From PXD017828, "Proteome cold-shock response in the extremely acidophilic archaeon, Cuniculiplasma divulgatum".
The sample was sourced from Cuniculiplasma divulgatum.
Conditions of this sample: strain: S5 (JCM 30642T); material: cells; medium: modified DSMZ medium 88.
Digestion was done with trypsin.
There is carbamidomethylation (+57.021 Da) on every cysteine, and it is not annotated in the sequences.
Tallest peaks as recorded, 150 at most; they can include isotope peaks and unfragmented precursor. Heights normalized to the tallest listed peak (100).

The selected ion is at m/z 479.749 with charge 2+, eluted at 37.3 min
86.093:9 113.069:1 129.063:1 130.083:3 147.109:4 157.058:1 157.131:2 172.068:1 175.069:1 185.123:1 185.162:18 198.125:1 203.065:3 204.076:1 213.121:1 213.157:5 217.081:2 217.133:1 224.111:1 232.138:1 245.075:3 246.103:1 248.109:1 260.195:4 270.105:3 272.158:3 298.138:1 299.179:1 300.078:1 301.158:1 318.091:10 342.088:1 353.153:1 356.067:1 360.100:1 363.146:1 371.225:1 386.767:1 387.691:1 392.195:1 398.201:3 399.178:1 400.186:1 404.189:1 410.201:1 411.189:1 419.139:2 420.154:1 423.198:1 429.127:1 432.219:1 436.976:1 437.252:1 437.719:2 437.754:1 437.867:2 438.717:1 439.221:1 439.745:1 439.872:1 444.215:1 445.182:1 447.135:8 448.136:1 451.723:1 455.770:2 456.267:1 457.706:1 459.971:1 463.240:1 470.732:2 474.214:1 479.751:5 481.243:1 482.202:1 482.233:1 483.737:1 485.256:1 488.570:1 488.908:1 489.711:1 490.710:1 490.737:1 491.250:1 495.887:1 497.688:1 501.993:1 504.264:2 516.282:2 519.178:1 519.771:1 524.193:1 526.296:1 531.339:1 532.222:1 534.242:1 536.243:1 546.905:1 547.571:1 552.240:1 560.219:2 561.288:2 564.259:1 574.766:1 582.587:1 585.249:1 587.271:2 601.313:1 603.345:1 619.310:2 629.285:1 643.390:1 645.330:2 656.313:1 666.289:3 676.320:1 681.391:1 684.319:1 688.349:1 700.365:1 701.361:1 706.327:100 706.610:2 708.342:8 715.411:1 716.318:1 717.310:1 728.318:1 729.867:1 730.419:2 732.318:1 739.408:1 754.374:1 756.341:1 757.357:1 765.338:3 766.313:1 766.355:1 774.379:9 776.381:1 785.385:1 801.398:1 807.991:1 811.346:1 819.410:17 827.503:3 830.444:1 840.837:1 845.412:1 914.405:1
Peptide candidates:
* ALEENGLGR (90%)
Modified residues: none
Chemical formula: C39H67N13O15
Bond coverage: 4 of 8
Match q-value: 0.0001
Source protein: Nucleoside-diphosphate-sugar epimerase (CPM_0417, A0A1N5T3K4)
Position in protein: 59-67
Organism: Cuniculiplasma divulgatum
Precursor neutral mass: 957.483 Da
Peak annotations:
157.131  a2
232.138  y2
387.691  y7++
479.751  precursor++
516.282  y5
645.330  y6
757.357  y7-NH3
774.379  y7